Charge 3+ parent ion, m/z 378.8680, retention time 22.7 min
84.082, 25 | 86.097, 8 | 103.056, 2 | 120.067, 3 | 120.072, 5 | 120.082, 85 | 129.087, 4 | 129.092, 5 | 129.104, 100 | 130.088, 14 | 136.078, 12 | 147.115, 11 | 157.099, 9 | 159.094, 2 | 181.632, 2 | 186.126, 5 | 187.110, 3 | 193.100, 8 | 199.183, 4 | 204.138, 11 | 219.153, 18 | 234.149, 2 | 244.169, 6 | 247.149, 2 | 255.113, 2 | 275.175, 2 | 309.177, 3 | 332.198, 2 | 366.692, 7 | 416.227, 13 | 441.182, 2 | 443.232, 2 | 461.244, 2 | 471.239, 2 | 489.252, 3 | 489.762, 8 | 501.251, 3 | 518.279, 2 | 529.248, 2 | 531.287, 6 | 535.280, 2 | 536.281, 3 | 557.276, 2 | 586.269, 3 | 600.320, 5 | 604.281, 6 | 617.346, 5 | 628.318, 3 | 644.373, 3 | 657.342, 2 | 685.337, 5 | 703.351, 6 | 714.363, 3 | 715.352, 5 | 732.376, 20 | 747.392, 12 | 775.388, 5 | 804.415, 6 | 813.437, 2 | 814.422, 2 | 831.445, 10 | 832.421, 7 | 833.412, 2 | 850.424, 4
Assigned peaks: {"y1 +K": 147.115, "y2 +G": 204.138, "y3 +A": 275.175, "y4 +G": 332.198, "y5 +E": 461.244, "y6 +R": 617.346, "y6++": 309.177, "y7 +D": 732.376, "y7++": 366.692, "y8 +V": 831.445, "y8++": 416.227, "y9++ +F": 489.762, "b2 +GV": 157.099, "y1-NH3": 130.088, "y2-H2O": 186.126, "y2-NH3": 187.110, "y5-H2O": 443.232, "y6-NH3": 600.320, "y7-H2O": 714.363, "y7-NH3": 715.352, "y8-H2O": 813.437, "y8-NH3": 814.422, "b6-NH3": 657.342, "a2": 129.104, "internal-VF-CO": 219.153, "internal-VF": 247.149, "internal-FVDR": 518.279, "K-NH3 immonium": 84.082, "F immonium": 120.082}
ID: GVFVDREGAGK
Match confidence: secure
Calculated mass: 1133.5829 Da
Share of listed intensity explained: 72%
Stretches of unproven order: G1-V2

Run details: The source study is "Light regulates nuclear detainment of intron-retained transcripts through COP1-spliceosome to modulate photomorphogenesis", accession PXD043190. Source species: Arabidopsis thaliana. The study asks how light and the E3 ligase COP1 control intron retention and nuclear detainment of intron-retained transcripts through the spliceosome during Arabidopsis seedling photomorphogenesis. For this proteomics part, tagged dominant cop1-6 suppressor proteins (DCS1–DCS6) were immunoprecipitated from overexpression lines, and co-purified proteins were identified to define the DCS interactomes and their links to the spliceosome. Recorded for this sample: genotype: DCS1 overexpression (YFP tag); treatment: immunoprecipitation bait DCS1 (YFP tag). The enzyme used for digestion was trypsin. The peptide ions were fragmented by HCD; the mass spectrometer was Orbitrap Fusion.